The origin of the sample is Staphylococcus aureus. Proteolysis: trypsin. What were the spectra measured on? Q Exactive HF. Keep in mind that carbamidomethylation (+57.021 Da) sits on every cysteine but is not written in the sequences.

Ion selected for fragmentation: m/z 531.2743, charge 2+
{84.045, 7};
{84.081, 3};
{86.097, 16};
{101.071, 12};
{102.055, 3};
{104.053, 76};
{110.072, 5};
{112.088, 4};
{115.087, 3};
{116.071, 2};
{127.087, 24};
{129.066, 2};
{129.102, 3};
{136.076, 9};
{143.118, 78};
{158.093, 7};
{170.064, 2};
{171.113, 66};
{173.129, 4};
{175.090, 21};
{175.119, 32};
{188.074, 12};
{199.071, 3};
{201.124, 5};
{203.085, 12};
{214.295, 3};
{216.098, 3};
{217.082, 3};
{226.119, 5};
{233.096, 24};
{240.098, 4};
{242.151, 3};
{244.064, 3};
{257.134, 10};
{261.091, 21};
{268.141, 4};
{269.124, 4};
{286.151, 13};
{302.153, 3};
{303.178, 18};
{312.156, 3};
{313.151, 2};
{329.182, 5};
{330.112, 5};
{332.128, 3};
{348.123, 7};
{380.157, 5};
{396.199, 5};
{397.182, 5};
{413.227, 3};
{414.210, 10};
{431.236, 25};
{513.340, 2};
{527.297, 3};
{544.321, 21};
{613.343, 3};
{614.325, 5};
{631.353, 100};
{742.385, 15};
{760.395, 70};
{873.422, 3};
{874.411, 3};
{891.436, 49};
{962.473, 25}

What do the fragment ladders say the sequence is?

The precursor ion at m/z 531.2743 carries charge 2+, so its neutral mass is 1060.534 Da.

Reading the y ions from the C-terminus, with water plus a proton (19.018) as the start:
y1 175.119: +156.101 = R
y2 303.178: +128.059 = Q
y3 431.236: +128.058 = Q
y4 544.321: +113.085 = L/I
y5 631.353: +87.032 = S
y6 760.395: +129.042 = E
y7 891.436: +131.041 = M
y8 962.473: +71.037 = A
Gap from the last y ion to MH+: 99.07 = V

b series read N-terminus first; origin at a proton (1.007):
b2 171.113: +170.106 = a gap that may be A + V, or G + L/I (this step gives no order)
b3 302.153: +131.040 = M

The spectrum matches VAMESLQQR, whose calculated mass is 1060.534 Da. These steps cannot tell L from I.

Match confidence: 99%
Annotation:
175.119  y1 +R
303.178  y2 +Q
431.236  y3 +Q
544.321  y4 +L
631.353  y5 +S
760.395  y6 +E
891.436  y7 +M
962.473  y8 +A
171.113  b2 +VA
302.153  b3 +M
158.093  y1-NH3
286.151  y2-NH3
413.227  y3-H2O
414.210  y3-NH3
527.297  y4-NH3
613.343  y5-H2O
614.325  y5-NH3
742.385  y6-H2O
873.422  y7-H2O
874.411  y7-NH3
143.118  a2
173.129  internal SL-CO
175.090  internal AM-CO
199.071  internal ES-H2O
201.124  internal SL
203.085  internal AM
217.082  internal ES
233.096  internal ME-CO
242.151  internal LQ
261.091  internal ME
329.182  internal SLQ
330.112  internal MES-H2O
332.128  internal AME
348.123  internal MES
84.045  imm. E-H2O
86.097  imm. L/I
101.071  imm. Q
102.055  imm. E
104.053  imm. M
112.088  imm. R-NH3